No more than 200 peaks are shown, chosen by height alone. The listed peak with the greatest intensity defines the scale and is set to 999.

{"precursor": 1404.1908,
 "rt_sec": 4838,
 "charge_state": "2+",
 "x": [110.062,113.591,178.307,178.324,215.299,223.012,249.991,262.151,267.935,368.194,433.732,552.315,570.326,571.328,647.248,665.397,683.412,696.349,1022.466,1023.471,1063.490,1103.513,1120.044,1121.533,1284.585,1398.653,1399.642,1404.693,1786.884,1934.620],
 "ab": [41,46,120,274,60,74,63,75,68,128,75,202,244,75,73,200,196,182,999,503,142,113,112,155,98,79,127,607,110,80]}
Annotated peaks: 262.151 [y2], 696.349 [y5], 1022.466 [y9], 1121.533 [y10], 1284.585 [y11], 1398.653 [y13], 570.326 [b7], 683.412 [b8], 1103.513 [y10-H2O], 368.194 [b5-H2O], 552.315 [b7-H2O], 665.397 [b8-H2O], 571.328 [b7 isotope], 1023.471 [y9 isotope]
Sequence: GGATVLALPSQASQQGGYVPGGDWTFSR
P(correct): 0.90
Close rivals: none
Error: -0.1 ppm
Share of listed intensity explained: 61%
Bond coverage: 8 of 27

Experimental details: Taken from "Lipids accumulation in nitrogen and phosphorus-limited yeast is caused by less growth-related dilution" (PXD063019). Species in the dataset: Yarrowia lipolytica and Rhodotorula toruloides. Conditions of this sample: strain: IFO0880; material: cells; method: label-free data-dependent acquisition, Orbitrap Fusion Lumos. Cleavage enzyme: trypsin. Ion dissociation was performed by HCD.